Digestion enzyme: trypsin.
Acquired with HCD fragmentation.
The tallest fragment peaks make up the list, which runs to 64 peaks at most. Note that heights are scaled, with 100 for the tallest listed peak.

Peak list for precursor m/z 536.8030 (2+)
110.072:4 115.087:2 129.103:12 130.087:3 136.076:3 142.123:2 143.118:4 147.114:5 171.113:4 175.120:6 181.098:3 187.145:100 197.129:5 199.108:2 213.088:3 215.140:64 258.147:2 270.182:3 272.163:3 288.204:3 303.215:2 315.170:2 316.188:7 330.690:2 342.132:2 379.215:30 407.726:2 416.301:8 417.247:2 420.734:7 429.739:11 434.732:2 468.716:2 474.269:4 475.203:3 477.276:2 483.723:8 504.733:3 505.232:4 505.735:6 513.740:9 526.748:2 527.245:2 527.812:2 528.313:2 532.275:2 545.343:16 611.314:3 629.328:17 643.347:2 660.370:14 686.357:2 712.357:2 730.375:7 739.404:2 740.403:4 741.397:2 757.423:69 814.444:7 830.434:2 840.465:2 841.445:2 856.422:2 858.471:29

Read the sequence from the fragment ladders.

The precursor, m/z 536.8030 with charge state 2+, has neutral mass 1071.591 Da.

y ions in order from the C-terminus, measured from water plus a proton (19.018):
y1 147.114: +128.096 = K
y2 303.215: +156.101 = R
y3 416.301: +113.086 = L/I
y4 545.343: +129.042 = E
y5 660.370: +115.027 = D
y6 757.423: +97.053 = P
y7 858.471: +101.048 = T
Subtracting the last y ion from MH+: 214.13 = a gap that may be L/I + T (this step gives no order)

Reading from the N-terminal end, the b series starts at a proton (1.007):
b2 215.140: +214.133 = a gap that may be L/I + T (this step gives no order)
b3 316.188: +101.048 = T

Together the steps give <214.133>TPDELRK, with each open stretch written as its mass. Leu and Ile weigh the same, so both are written L.

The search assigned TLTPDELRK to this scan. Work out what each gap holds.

Gap 214.133 -> TL (214.132)
Peptide mass: 1071.592 Da (calculated).

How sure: near certain
Peak identities:
| m/z | ion |
|---|---|
| 129.103 | y1-H2O |
| 130.087 | y1-NH3 |
| 147.114 | y1 |
| 171.113 | int TP-CO |
| 181.098 | int TP-H2O |
| 187.145 | a2 |
| 197.129 | b2-H2O |
| 199.108 | int TP |
| 213.088 | int PD |
| 215.140 | b2 |
| 303.215 | y2 |
| 316.188 | b3 |
| 330.690 | y5^2 |
| 342.132 | int PDE |
| 379.215 | y6^2 |
| 416.301 | y3 |
| 420.734 | y7-H2O^2 |
| 429.739 | y7^2 |
| 477.276 | y8-H2O^2 |
| 528.313 | y4-NH3 |
| 545.343 | y4 |
| 611.314 | int PDELR |
| 643.347 | y5-NH3 |
| 660.370 | y5 |
| 740.403 | y6-NH3 |
| 757.423 | y6 |
| 840.465 | y7-H2O |
| 841.445 | y7-NH3 |
| 858.471 | y7 |